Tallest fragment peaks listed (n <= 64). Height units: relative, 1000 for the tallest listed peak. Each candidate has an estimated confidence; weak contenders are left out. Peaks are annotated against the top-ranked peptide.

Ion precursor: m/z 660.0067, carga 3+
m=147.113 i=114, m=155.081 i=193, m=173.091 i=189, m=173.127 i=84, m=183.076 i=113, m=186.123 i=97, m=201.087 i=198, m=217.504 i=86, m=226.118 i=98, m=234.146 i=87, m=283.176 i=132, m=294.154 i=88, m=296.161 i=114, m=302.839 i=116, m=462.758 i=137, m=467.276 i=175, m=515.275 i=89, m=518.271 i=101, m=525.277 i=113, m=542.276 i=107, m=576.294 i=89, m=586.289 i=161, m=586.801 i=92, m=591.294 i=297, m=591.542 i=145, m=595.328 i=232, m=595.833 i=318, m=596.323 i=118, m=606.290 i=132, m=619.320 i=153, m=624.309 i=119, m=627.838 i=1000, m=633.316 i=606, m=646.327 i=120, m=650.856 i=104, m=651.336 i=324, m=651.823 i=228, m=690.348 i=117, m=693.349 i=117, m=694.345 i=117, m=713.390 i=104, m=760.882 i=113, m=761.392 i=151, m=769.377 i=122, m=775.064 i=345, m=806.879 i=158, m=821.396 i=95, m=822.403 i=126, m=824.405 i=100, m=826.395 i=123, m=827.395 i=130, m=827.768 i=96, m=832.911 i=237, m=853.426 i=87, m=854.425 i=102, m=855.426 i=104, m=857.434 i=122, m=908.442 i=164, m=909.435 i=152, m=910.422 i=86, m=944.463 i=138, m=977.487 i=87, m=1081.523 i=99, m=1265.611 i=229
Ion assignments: y1 at 147.113 | a2 at 173.091 | b2-H2O at 183.076 | b2 at 201.087 | y2 at 234.146 | b3-H2O at 296.161 | y5 at 586.289 | y12-H2O^2+ at 624.309 | y12^2+ at 633.316 | b8 at 713.390 | y15^2+ at 760.882 | y17-NH3^2+ at 824.405 | y17^2+ at 832.911 | y8 at 857.434 | y9 at 944.463 | y10 at 1081.523 | y12 at 1265.611
Suggested sequence: EALGSAALPSHSSAISQHSK
Conf.: 0.99
Molecular formula: C83H136N26O30; Calculated mass: 1976.9916 Da; Cleavages seen: 10 of 19; Residues the ladder does not order: E1-A2, G4-S5, A6-L8, P9-S10, S13-I15, S16-H18

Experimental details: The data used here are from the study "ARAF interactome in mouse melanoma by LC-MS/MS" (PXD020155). Material from Mus musculus was analysed. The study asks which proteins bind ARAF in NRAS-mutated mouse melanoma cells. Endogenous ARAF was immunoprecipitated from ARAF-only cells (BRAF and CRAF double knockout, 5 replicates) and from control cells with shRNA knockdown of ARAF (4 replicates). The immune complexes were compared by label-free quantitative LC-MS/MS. Experimental condition: strain: NRAS-mutated mouse melanoma cells; material: cultured melanoma cells; medium: HAM F-12 with 10% fetal bovine serum; extract: anti-ARAF immunoprecipitation, on-bead tryptic digest. The proteins underwent trypsin digestion. Fragmentation by HCD; spectra measured on Q Exactive HF-X.